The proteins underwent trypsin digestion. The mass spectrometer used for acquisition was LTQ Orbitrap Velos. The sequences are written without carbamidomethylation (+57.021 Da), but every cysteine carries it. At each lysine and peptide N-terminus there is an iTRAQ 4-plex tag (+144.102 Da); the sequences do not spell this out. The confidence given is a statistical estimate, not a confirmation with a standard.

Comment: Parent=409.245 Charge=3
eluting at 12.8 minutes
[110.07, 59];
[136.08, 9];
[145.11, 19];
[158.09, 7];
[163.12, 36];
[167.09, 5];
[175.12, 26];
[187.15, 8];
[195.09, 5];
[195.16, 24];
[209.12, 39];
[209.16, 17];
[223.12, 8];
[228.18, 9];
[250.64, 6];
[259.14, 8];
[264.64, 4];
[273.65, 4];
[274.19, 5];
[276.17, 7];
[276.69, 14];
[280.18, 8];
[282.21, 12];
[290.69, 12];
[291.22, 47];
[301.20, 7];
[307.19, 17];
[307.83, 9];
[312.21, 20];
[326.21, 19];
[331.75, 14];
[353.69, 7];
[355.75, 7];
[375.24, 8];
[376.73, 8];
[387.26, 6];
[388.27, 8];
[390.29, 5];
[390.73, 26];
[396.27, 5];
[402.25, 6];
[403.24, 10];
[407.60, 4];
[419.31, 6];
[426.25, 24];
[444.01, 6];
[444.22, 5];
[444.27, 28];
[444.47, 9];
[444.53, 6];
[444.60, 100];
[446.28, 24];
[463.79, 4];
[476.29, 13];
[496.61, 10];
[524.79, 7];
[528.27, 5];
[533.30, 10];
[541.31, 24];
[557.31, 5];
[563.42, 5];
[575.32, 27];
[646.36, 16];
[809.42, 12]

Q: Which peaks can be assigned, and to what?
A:
175.12,y1 +R
276.17,y2 +T
375.24,y3 +V
446.28,y4 +A
575.32,y5 +E
646.36,y6 +A
809.42,y7 +Y
209.16,b1^2 +K
290.69,b2^2 +Y
326.21,b3^2 +A
390.73,b4^2 +E
426.25,b5^2 +A
158.09,y1-17
259.14,y2-17
557.31,y5-18
403.24,precursor-18^3
136.08,Imm-Y
145.11,cleaved tag

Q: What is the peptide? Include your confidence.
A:
- KYAEAVTR - secure

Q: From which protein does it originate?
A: Phosphoglycerate kinase 1 (PGK1, P00558), residues 323 to 330.

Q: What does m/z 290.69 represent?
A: m/z 290.69: b2^2, the first 2 residues (KY), charge 2+.

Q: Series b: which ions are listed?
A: b1, b2, b3, b4 and b5.

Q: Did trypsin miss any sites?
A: 1 (after K1).